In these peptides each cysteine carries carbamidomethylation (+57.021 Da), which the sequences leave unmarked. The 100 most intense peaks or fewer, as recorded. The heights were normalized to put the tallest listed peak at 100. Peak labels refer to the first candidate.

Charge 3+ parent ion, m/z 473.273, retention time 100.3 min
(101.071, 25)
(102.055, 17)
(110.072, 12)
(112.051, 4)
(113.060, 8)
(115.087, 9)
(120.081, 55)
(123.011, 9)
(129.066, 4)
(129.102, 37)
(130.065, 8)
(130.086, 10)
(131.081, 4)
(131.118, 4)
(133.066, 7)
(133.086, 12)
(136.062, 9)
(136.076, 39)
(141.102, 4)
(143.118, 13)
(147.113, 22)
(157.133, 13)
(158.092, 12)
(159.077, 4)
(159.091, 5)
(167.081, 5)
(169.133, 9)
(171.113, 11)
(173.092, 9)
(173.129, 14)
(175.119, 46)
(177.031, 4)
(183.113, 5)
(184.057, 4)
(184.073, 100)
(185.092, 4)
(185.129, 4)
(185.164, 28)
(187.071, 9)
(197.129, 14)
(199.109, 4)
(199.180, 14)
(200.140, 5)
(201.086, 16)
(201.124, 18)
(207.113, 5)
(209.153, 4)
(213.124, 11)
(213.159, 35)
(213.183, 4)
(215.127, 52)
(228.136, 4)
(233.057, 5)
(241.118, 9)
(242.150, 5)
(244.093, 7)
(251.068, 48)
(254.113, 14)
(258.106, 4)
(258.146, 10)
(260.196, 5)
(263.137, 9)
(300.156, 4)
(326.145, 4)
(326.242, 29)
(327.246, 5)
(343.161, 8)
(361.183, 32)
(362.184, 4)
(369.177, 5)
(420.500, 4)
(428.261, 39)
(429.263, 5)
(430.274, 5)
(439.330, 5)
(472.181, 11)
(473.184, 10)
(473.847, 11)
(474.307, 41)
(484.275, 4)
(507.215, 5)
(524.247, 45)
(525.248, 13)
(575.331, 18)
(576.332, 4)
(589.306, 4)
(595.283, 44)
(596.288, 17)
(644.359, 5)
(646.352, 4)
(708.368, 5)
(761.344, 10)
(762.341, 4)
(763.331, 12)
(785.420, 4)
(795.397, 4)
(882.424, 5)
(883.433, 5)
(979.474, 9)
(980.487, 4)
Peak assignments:
175.12	y1+ +R
361.18	y3+ +GE
524.25	y4+ +Y
595.28	y5+ +A
708.37	y6+ +L
795.40	y7+ +S
882.42	y8+ +S
979.47	y9+ +P
213.16	b2+ +VL
326.24	b3+ +I
439.33	b4+ +I
158.09	y1-NH3+
507.22	y4-NH3+
254.11	y4-NH3++
185.16	a2+
102.06	imm(E)
136.08	imm(Y)
327.25	b3+ isotope
362.18	y3+ isotope
525.25	y4+ isotope
596.29	y5+ isotope
883.43	y8+ isotope
Leading candidate: VLIIPSSLAYGER
Match probability: 0.99
Modified residues: none
Elemental formula: C65H108N16O19
Theoretical neutral mass: 1416.7977 Da
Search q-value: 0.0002
Protein: peptidylprolyl isomerase (D9Q98_005188, A0A9D4TNT7)
Protein positions: 154-166
Protein's organism: Chlorella vulgaris
Precursor neutral mass: 1416.797 Da

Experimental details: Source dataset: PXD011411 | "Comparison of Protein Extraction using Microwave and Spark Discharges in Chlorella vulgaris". Taxon: Chlorella vulgaris. Pellets bead-homogenised in TRIS/NaCl/TCEP buffer with CHAPS rinse; acetone precipitation, TCEP reduction, iodoacetamide alkylation, trypsin digestion, C18 stage-tip desalting; nano-LC reversed-phase C18 245 min gradient on Q Exactive, DDA Top10 HCD, label-free. Sample details: material: whole cells; treatment: spark discharge; extract: pellet; time: directly processed. Enzyme: trypsin. For these measurements the instrument was Q Exactive and fragmentation was done by HCD.